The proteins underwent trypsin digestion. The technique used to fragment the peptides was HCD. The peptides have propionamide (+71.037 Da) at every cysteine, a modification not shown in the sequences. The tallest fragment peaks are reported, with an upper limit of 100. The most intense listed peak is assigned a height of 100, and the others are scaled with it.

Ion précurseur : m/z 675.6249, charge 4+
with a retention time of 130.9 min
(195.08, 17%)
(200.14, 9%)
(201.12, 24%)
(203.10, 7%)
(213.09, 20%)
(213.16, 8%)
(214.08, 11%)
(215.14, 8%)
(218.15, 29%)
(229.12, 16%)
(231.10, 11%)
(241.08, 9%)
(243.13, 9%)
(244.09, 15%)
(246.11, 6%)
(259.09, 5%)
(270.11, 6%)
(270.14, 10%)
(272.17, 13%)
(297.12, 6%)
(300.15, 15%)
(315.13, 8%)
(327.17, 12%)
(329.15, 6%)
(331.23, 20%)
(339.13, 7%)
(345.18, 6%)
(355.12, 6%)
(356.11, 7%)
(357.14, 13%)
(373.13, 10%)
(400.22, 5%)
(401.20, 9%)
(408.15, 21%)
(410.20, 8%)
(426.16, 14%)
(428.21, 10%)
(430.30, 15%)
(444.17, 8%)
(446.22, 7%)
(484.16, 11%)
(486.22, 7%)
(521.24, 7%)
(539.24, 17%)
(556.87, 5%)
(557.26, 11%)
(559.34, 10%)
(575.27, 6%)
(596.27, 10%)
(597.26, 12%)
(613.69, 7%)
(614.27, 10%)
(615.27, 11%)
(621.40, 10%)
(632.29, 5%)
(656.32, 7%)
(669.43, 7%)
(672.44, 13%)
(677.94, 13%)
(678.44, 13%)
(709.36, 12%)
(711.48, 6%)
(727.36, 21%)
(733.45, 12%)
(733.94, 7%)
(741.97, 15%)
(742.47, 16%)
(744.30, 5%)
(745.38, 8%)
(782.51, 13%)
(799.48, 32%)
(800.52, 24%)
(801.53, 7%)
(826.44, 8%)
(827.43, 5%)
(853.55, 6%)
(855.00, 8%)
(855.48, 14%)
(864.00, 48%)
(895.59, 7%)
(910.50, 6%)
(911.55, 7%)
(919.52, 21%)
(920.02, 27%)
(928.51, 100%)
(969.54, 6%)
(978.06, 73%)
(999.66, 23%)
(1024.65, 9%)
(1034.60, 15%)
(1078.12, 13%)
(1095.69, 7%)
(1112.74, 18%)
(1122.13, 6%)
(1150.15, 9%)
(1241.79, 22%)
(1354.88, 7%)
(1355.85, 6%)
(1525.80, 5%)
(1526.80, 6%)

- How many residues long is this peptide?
  25 residues in total.

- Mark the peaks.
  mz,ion
218.15,y2 +AK
331.23,y3 +L
430.30,y4 +V
559.34,y5 +E
672.44,y6 +L
800.52,y7 +K
999.66,y9 +AK
1112.74,y10 +L
556.87,y10 2+
1241.79,y11 +E
621.40,y11 2+
1354.88,y12 +L
677.94,y12 2+
741.97,y13 2+ +Q
799.48,y14 2+ +D
864.00,y15 2+ +E
928.51,y16 2+ +E
978.06,y17 2+ +V
1034.60,y18 2+ +L
1078.12,y19 2+ +S
1150.15,y21 2+ +GS
300.15,b3 +GLE
401.20,b4 +T
632.29,b7 +GSS
745.38,b8 +L
200.14,y2-H2O
201.12,y2-NH3
782.51,y7-H2O
669.43,y12-NH3 2+
733.45,y13-NH3 2+
855.00,y15-H2O 2+
855.48,y15-NH3 2+
919.52,y16-H2O 2+
920.02,y16-NH3 2+
969.54,y17-NH3 2+
614.27,b7-H2O
727.36,b8-H2O
826.44,b9-H2O
203.10,int(ET-CO)
213.09,int(ET-H2O)
213.16,int(LV)
215.14,int(LE-CO)
229.12,int(VE)
231.10,int(ET)
241.08,int(EE-H2O)
243.13,int(LE)
244.09,int(DQ)
246.11,int(TGS)
259.09,int(EE)
345.18,int(GSSL)
355.12,int(EDQ-H2O)
373.13,int(EDQ)
486.22,int(EDQL)
678.44,y12 2+ 13C
742.47,y13 2+ 13C

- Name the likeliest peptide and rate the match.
  GLETGSSLVEEDQLELAKKLEVLAK
Certainty: 99%
Competing matches: -

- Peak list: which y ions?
  y2, y3, y4, y5, y6, y7, y9, y10, y11, y12, y13, y14, y15, y16, y17, y18, y19 and y21.